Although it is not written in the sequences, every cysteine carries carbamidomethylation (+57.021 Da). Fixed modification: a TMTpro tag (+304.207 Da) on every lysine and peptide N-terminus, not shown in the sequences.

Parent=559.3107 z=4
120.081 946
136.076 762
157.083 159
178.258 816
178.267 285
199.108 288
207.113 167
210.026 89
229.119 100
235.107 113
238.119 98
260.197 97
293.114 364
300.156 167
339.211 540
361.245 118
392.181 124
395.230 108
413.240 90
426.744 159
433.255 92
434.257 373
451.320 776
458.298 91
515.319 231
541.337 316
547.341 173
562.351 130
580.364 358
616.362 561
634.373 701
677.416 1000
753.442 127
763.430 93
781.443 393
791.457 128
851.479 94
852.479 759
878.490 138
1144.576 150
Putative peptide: EISFAYEVLSNPEK
Certainty: 99%
Mods: only the fixed ones; Chemical formula: C90[13C]14H162N18[15N]4O31; Calculated mass: 2233.2127 Da; Precursor error: +0.4 ppm; Intensity explained: 73%; Bonds covered: 11 of 13; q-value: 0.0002; Source protein: DnaJ homolog subfamily A member 2 (Dnaja2, Q9QYJ0); Location: 49-62; Species: Mus musculus; Precursor neutral mass: 2233.214 Da
Assignments: y1 +K = 451.320, y2 +E = 580.364, y3 +P = 677.416, y3++ = 339.211, y4 +N = 791.457, y5 +S = 878.490, b1 +E = 434.257, b2 +I = 547.341, b3 +S = 634.373, b4 +F = 781.443, b5 +A = 852.479, b7 +YE = 1144.576, y2-H2O = 562.351, b3-H2O = 616.362, b4-H2O = 763.430, a4 = 753.442, SF-CO internal = 207.113, EV internal = 229.119, SF internal = 235.107, YE internal = 293.114, YEV internal = 392.181, imm F = 120.081, imm Y = 136.076

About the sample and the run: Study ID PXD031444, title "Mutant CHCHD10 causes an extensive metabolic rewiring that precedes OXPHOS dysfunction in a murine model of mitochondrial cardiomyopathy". The sample comes from Mus musculus. The sample: material: heart. Enzyme: trypsin. The peptide ions were fragmented by HCD; the mass spectrometer was Orbitrap Fusion Lumos.